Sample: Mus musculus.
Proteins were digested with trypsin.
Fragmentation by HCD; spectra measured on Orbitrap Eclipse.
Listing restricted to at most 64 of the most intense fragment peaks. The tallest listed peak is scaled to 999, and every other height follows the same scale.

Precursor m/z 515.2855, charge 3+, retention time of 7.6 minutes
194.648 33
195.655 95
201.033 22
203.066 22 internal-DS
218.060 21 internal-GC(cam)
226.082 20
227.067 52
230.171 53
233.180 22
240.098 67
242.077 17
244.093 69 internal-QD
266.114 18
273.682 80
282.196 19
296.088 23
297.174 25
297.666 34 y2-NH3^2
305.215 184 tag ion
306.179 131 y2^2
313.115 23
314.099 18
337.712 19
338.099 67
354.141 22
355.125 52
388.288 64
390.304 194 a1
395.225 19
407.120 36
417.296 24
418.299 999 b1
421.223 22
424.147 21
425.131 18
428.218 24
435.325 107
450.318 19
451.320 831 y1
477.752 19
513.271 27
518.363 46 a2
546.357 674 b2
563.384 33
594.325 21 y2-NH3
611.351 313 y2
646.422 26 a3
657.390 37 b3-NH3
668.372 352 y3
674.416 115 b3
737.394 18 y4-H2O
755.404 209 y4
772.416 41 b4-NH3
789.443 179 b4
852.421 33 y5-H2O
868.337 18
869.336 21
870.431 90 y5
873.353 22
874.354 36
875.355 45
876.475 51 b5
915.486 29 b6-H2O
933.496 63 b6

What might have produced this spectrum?
(tmtpro)-IQQDSGC(cam)K(tmtpro) (99%)

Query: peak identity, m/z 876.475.
m/z 876.475 = b5; the first 5 residues (IQQDS), charge 1+.